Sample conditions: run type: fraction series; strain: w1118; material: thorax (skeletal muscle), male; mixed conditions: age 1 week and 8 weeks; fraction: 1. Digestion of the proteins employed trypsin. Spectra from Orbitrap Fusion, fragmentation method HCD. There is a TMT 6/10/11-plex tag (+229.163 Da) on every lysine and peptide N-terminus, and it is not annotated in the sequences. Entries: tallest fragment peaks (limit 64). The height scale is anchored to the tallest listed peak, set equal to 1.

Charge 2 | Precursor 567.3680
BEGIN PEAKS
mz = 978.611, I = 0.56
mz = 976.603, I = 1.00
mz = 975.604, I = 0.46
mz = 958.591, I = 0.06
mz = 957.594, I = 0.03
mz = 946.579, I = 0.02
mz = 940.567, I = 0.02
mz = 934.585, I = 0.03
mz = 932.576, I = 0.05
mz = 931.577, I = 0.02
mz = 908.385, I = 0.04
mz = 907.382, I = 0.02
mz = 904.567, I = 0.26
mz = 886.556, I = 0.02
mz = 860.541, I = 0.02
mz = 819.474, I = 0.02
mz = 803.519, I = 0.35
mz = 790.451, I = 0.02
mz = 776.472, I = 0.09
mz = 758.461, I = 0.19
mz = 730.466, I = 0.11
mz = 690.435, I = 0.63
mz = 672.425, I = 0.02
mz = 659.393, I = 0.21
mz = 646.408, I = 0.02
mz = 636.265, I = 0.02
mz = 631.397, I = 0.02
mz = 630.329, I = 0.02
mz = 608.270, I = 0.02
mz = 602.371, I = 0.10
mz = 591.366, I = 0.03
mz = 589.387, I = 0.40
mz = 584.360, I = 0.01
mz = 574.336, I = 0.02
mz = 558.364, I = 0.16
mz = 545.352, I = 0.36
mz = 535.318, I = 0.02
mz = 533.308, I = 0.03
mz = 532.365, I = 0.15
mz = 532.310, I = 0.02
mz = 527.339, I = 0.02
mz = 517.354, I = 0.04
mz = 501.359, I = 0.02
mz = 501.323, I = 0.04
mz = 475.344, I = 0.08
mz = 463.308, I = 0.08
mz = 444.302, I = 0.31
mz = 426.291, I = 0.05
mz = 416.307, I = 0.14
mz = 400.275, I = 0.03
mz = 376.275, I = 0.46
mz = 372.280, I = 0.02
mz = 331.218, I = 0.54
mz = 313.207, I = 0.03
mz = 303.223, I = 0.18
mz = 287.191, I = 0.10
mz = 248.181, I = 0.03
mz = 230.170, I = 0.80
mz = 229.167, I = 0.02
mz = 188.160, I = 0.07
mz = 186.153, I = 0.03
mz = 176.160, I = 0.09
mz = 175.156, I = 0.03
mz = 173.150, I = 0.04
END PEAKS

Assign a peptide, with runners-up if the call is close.
  TITGGVK: 0.99

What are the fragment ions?
230.170 -> whole tag, 303.223 -> a1, 331.218 -> b1, 376.275 -> y1, 416.307 -> a2, 426.291 -> b2-H2O, 444.302 -> b2, 475.344 -> y2, 517.354 -> a3, 527.339 -> b3-H2O, 532.365 -> y3, 545.352 -> b3, 558.364 -> p-H2O 2+, 584.360 -> b4-H2O, 589.387 -> y4, 602.371 -> b4, 631.397 -> a5, 659.393 -> b5, 672.425 -> y5-H2O, 690.435 -> y5, 730.466 -> a6, 758.461 -> b6, 803.519 -> y6

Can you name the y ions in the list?
y1, y2, y3, y4, y5 and y6.